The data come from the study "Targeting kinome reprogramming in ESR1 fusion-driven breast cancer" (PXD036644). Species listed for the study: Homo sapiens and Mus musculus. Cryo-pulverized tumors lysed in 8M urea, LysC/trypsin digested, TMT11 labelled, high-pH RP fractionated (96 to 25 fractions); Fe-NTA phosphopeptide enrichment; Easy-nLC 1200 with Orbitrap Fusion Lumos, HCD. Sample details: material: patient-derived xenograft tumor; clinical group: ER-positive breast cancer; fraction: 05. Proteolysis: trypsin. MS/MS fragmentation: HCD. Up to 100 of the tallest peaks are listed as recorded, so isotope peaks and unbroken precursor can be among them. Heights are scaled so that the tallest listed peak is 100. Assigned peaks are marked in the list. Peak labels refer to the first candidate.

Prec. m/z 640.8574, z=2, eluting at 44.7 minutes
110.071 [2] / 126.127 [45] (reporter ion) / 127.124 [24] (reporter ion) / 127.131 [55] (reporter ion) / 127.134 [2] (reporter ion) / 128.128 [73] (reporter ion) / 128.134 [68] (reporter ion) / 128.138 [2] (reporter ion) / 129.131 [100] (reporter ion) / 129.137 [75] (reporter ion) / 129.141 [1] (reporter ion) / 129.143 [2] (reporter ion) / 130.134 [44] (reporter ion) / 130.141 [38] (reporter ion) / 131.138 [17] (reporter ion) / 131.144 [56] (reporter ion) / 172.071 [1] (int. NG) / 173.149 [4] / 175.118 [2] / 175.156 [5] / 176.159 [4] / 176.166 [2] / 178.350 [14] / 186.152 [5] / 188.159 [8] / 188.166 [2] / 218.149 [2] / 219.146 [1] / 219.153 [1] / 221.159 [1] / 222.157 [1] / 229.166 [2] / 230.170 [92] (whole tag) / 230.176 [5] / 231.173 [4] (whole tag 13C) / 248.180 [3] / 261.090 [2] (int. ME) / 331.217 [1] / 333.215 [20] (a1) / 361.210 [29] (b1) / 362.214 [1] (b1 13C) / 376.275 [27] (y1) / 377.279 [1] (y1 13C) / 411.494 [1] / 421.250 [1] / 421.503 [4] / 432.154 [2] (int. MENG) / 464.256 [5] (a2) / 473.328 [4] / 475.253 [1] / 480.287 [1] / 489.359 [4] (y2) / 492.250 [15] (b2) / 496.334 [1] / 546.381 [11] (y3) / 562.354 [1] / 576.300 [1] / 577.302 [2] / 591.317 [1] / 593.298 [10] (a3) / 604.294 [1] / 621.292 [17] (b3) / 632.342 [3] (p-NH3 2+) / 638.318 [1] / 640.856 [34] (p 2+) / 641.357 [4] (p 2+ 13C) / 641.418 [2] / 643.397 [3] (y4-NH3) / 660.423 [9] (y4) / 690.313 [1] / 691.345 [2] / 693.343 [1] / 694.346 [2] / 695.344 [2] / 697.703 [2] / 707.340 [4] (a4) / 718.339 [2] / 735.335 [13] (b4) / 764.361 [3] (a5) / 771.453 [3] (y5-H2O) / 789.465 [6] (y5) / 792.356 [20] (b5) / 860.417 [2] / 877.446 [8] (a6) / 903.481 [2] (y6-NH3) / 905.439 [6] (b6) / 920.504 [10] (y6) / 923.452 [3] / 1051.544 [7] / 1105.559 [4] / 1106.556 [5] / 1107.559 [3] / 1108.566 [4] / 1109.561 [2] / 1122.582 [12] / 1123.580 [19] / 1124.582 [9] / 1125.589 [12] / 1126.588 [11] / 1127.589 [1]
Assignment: [TMT6plex]-MMENGIK[TMT6plex] - 0.85; or other - 0.15
PTMs: a TMT 6/10/11-plex tag on the N-terminus and a TMT 6/10/11-plex tag on K7
Molecular formula: C49[13C]8H99N11[15N]2O15S2
Bonds covered: 6 of 6
Measured neutral mass: 1279.700 Da